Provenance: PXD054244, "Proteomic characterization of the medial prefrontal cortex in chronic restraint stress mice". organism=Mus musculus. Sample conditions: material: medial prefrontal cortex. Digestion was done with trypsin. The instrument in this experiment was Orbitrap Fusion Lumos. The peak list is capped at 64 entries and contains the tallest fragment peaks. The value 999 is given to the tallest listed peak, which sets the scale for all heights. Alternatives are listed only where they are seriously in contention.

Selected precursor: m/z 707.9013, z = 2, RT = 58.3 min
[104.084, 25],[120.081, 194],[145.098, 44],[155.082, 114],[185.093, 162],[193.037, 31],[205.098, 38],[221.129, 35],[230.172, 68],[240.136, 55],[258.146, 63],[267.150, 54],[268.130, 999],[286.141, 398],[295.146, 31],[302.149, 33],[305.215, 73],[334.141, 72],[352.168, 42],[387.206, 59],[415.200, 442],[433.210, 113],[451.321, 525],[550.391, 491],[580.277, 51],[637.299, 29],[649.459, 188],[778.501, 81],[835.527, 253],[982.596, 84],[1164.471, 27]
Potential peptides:
  [Acetyl]-AATFFGEVVK[TMTpro] - confident
Modified residues: acetylation on the N-terminus and a TMTpro tag on K10; Elemental formula: C61[13C]7H104N12[15N]2O18; Cleavages seen: 8 of 9; Protein: Proteasome assembly chaperone 1 (Psmg1, Q9JK23); Precursor neutral mass: 1413.788 Da; Residues whose order the peaks leave open: A1-A2
Marked peaks:
[104.084, 25] (?),[120.081, 194] (imm F),[145.098, 44] (?),[155.082, 114] (?),[185.093, 162] (b2),[193.037, 31] (?),[205.098, 38] (int. FG),[221.129, 35] (?),[230.172, 68] (?),[240.136, 55] (?),[258.146, 63] (a3),[267.150, 54] (int. FF-CO),[268.130, 999] (b3-H2O),[286.141, 398] (b3),[295.146, 31] (int. FF),[302.149, 33] (?),[305.215, 73] (intact tag),[334.141, 72] (int. FGE),[352.168, 42] (int. FFG),[387.206, 59] (?),[415.200, 442] (b4-H2O),[433.210, 113] (b4),[451.321, 525] (y1),[550.391, 491] (y2),[580.277, 51] (b5),[637.299, 29] (b6),[649.459, 188] (y3),[778.501, 81] (y4),[835.527, 253] (y5),[982.596, 84] (y6),[1164.471, 27] (?)